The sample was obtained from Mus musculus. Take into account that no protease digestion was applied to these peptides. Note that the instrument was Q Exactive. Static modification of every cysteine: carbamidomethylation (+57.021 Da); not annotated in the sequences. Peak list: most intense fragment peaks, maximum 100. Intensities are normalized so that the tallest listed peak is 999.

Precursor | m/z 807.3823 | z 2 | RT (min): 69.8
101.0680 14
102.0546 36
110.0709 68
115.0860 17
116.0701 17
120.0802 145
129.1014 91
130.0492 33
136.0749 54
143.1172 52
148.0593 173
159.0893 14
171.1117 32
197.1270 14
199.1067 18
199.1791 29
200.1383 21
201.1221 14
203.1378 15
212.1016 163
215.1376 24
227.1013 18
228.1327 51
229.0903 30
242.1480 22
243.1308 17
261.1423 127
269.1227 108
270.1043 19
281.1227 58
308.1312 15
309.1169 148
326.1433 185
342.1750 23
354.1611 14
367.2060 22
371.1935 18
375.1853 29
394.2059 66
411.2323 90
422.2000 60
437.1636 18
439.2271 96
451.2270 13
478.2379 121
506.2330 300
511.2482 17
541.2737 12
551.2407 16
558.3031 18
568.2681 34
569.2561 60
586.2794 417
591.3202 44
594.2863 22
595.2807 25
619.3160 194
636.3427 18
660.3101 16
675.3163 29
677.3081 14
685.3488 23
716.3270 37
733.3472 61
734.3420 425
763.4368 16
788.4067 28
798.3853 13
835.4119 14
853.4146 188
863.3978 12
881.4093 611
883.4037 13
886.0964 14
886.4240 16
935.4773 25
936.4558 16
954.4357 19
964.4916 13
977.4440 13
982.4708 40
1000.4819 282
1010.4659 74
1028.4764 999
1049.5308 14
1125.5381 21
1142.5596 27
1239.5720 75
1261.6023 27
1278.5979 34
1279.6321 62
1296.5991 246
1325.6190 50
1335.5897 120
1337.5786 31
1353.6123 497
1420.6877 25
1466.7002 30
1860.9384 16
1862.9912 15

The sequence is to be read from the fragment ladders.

The precursor's neutral mass is 1612.750 Da, given m/z 807.3823 and charge 2+.

In the y series, reading runs from the C-terminus and begins at water plus a proton (19.018):
y1 148.0593: +129.0415 = E
y2 261.1423: +113.0830 = L/I
y? 375.1853: +114.0430 = perhaps N, or G + G
y? 586.2794: +211.0941 = possibly N + P (order not shown)
y? 733.3472: +147.0678 = F
Gap between the last y ion and the whole peptide (MH+): 880.41 = a stretch of undetermined residues

We read the b series from the N-terminus, starting from a proton (1.007):
b? 506.2330: +505.2257 = a stretch of undetermined residues
b? 619.3160: +113.0830 = L/I
b? 734.3420: +115.0260 = D
b? 881.4093: +147.0673 = F
b? 1028.4764: +147.0671 = F
b? 1125.5381: +97.0617 = P
b? 1239.5720: +114.0339 = N
b? 1296.5991: +57.0271 = G
b? 1353.6123: +57.0132 = G
b? 1466.7002: +113.0879 = L/I
Taking water and the last b ion from MH+ leaves 129.05 = E

Together the steps give [505.2257]LDFFPNGGLE, with each open stretch written as its mass. L stands for leucine or isoleucine, which have the same mass.

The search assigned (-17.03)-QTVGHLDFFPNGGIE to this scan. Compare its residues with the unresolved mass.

505.2257 = (-17.03)-QTVGH (calculated 505.228)
The peptide's calculated mass is 1612.752 Da.

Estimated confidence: 99%
Peak identities:
102.0546	imm. E
110.0709	imm. H
120.0802	imm. F
130.0492	y1-H2O
143.1172	internal GI-CO
148.0593	y1
171.1117	internal GI
201.1221	internal TV
212.1016	internal PN
228.1327	internal GGI
229.0903	internal NGG
243.1308	y2-H2O
261.1423	y2
269.1227	internal PNG
326.1433	internal PNGG
342.1750	internal NGGI
375.1853	y4
439.2271	internal PNGGI
478.2379	a5
506.2330	b5
568.2681	y6-H2O
569.2561	y6-NH3
586.2794	y6
591.3202	a6
619.3160	b6
677.3081	b13++
716.3270	b7-H2O
733.3472	y7
734.3420	b7
853.4146	a8
863.3978	b8-H2O
881.4093	b8
1000.4819	a9
1010.4659	b9-H2O
1028.4764	b9
1125.5381	b10
1239.5720	b11
1296.5991	b12
1325.6190	a13
1353.6123	b13
1466.7002	b14